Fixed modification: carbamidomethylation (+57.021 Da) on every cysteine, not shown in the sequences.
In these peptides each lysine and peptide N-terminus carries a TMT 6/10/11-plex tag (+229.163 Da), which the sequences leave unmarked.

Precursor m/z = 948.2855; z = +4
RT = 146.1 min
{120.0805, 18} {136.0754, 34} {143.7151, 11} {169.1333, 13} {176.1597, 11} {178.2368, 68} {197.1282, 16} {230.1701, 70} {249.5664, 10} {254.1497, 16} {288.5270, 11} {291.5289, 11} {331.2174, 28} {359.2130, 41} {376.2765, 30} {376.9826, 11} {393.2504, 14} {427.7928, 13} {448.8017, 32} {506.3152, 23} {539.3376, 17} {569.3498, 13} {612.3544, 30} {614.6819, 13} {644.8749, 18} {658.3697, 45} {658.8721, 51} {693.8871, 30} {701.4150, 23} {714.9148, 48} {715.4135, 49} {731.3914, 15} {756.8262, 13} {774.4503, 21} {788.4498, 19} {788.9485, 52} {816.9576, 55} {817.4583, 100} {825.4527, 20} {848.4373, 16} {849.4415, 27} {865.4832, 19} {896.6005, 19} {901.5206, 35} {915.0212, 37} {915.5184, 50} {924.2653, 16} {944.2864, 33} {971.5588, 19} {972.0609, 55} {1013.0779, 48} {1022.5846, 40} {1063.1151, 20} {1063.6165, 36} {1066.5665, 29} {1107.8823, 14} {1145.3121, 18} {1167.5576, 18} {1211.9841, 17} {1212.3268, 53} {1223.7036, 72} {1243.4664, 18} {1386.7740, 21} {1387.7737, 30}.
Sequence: EPIMKEEIFGPVLTVYVYPDDKYK, probability 99%
Calculated mass: 3789.1126 Da; Precursor mass error: +0.1 ppm; From protein: Multifunctional fusion protein (ALDH4A1, A0ABI7YPM2); Precursor neutral mass: 3789.113 Da; Order taken from the database: P2-I3, M4-E7, T14-V17, P19-D20
Explained peaks:
{120.0805, 18} [F immonium] {136.0754, 34} [Y immonium] {143.7151, 11} [?] {169.1333, 13} [PV-CO internal] {176.1597, 11} [?] {178.2368, 68} [?] {197.1282, 16} [PV internal] {230.1701, 70} [intact tag] {249.5664, 10} [?] {254.1497, 16} [GPV internal] {288.5270, 11} [?] {291.5289, 11} [?] {331.2174, 28} [a1] {359.2130, 41} [b1] {376.2765, 30} [y1] {376.9826, 11} [?] {393.2504, 14} [?] {427.7928, 13} [?] {448.8017, 32} [y3 2+] {506.3152, 23} [y4 2+] {539.3376, 17} [y2] {569.3498, 13} [b3] {612.3544, 30} [y6 2+] {614.6819, 13} [?] {644.8749, 18} [?] {658.3697, 45} [b7 2+] {658.8721, 51} [b7 2+ isotope] {693.8871, 30} [y7 2+] {701.4150, 23} [?] {714.9148, 48} [b8 2+] {715.4135, 49} [b8 2+ isotope] {731.3914, 15} [?] {756.8262, 13} [?] {774.4503, 21} [?] {788.4498, 19} [b9 2+] {788.9485, 52} [?] {816.9576, 55} [b10 2+] {817.4583, 100} [b10 2+ isotope] {825.4527, 20} [?] {848.4373, 16} [PDDKY internal] {849.4415, 27} [?] {865.4832, 19} [b11 2+] {896.6005, 19} [y3] {901.5206, 35} [?] {915.0212, 37} [b12 2+] {915.5184, 50} [b12 2+ isotope] {924.2653, 16} [?] {944.2864, 33} [?] {971.5588, 19} [b13 2+] {972.0609, 55} [?] {1013.0779, 48} [b14-H2O 2+] {1022.5846, 40} [?] {1063.1151, 20} [?] {1063.6165, 36} [?] {1066.5665, 29} [?] {1107.8823, 14} [?] {1145.3121, 18} [?] {1167.5576, 18} [?] {1211.9841, 17} [?] {1212.3268, 53} [?] {1223.7036, 72} [y6] {1243.4664, 18} [?] {1386.7740, 21} [y7] {1387.7737, 30} [y7 isotope].

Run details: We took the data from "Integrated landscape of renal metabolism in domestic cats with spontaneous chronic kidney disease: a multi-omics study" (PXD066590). Material from Felis catus was analysed. Conditions of this sample: material: kidney medulla. Proteins were cut into peptides with trypsin. These spectra were measured on Orbitrap Fusion Lumos.